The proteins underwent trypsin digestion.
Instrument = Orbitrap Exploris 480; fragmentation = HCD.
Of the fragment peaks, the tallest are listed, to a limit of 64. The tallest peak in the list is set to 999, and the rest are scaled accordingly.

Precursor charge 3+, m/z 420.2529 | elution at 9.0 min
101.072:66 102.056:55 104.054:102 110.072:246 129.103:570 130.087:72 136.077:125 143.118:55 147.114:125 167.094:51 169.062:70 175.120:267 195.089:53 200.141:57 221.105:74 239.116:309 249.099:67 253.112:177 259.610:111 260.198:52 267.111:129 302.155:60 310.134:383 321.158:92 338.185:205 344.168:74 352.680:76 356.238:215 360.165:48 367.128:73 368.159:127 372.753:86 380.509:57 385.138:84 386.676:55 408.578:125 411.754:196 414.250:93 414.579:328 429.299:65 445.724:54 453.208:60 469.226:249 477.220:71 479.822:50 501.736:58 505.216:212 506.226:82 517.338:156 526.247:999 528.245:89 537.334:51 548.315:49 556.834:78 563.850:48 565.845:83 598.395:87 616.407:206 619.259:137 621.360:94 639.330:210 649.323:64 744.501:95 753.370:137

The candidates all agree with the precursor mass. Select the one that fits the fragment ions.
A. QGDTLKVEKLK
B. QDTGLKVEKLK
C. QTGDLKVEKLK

A fits best.

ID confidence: near certain
Annotation: 101.07 is a1, 102.06 is immonium E, 129.10 is y1-H2O, 130.09 is y1-NH3, 147.11 is y1, 169.06 is b2-NH3, 260.20 is y2, 372.75 is y6^2+, 385.14 is b4-NH3, 414.25 is parent-H2O^3+, 414.58 is parent-NH3^3+, 429.30 is y7^2+, 479.82 is y8^2+, 517.34 is y4, 537.33 is y9^2+, 556.83 is y10-H2O^2+, 565.85 is y10^2+, 598.40 is y5-H2O, 616.41 is y5, 744.50 is y6
Another precursor seems to contribute: THEHNLGMYR, charge 3, m/z 419.87; its peaks: 175.12 is y1, 239.12 is b2, 338.19 is y2, 368.16 is b3, 469.23 is y3, 505.22 is b4, 526.25 is y4, 619.26 is b5, 639.33 is y5, 753.37 is y6